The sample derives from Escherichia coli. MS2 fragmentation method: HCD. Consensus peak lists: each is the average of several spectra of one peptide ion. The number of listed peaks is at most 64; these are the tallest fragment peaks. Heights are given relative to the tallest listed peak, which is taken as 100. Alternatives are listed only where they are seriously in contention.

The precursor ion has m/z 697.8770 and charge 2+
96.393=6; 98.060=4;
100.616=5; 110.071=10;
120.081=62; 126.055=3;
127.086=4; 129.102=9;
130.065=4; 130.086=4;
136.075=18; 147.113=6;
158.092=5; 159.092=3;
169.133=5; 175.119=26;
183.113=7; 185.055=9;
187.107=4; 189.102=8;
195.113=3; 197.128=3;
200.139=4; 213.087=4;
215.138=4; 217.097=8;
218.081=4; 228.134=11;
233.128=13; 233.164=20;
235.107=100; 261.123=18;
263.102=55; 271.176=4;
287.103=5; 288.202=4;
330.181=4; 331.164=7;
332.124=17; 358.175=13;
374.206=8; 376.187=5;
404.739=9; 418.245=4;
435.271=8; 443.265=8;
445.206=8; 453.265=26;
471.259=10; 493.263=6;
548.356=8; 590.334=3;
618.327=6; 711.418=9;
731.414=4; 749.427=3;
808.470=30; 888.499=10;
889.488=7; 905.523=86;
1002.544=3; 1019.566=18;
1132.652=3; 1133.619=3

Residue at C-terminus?
Arginine (R)

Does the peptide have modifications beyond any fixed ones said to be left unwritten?
Yes. To report: deamidation on N1.

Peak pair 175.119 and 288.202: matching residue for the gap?
The distance between the peaks is 113.083, which fits the residue mass of leucine or isoleucine (L/I), 113.084.

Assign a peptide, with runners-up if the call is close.
N[Deamidated]FLNPPYIFLR
How sure: 0.99

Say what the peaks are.
y1 175.119
y2 288.202
y3 435.271
y4 548.356
y5 711.418
y6 808.470
y6++ 404.739
y7 905.523
y7++ 453.265
y8 1019.566
y9 1132.652
b2 263.102
b3 376.187
y1-NH3 158.092
y2-NH3 271.176
y3-NH3 418.245
y7-NH3 888.499
y8-NH3 1002.544
b3-H2O 358.175
a2 235.107
internal PP 195.113
internal LN-CO 200.139
internal LN 228.134
internal PY-CO 233.128
internal PY 261.123
internal PYI 374.206
internal PPYI 471.259
internal PPYIF 618.327
internal PPYIFL 731.414
imm(F) 120.081
imm(Y) 136.075
y7-NH3 M+1 889.488

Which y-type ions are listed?
y1, y2, y3, y4, y5, y6, y7, y8 and y9.

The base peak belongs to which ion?
The peak at m/z 235.107 is assigned to a2, which represents the first 2 residues (NF), charge 1+, minus CO.

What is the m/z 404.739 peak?
You are looking at y6++ at m/z 404.739, which corresponds to the last 6 residues (PYIFLR), charge 2+.